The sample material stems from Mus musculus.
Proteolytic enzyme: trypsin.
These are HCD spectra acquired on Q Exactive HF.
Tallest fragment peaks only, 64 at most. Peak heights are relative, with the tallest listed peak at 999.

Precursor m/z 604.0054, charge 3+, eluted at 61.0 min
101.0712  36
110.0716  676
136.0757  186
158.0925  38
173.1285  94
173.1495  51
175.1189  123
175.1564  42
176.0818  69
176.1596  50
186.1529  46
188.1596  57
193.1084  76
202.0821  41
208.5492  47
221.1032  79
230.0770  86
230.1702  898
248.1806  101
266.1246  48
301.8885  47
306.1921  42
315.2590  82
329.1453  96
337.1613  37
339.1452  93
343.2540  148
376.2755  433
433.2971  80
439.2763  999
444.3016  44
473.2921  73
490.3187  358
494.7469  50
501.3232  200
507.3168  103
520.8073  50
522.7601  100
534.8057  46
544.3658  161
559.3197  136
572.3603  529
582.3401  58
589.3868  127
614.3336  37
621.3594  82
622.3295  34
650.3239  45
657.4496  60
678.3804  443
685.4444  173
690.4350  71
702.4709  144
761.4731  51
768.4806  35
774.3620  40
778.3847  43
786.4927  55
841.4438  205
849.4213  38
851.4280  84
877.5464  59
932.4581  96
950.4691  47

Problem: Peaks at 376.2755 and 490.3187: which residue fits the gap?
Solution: The interval measures 114.0432 and matches asparagine (N), residue mass 114.0429.

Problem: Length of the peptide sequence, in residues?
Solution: Length: 15 residues.

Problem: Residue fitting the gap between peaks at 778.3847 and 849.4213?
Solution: gap=71.0366; residue=alanine (A); residue mass=71.0371

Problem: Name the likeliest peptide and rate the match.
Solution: NDVLAHQATVATVNK(+229.16)
Chance of being right: 99%
Not ruled out: none in contention

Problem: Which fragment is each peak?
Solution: 230.1702 is tag ion; 110.0716 is imm. H; 572.3603 is y3-NH3; 376.2755 is y1; 490.3187 is y2; 589.3868 is y3; 932.4581 is b9-H2O; 329.1453 is b3; 230.0770 is b2; 473.2921 is y2-NH3; 690.4350 is y4; 761.4731 is y5; 950.4691 is b9; 650.3239 is b6; 778.3847 is b7; 202.0821 is a2; 849.4213 is b8; 337.1613 is int(AHQ); 101.0712 is imm. Q; 622.3295 is a6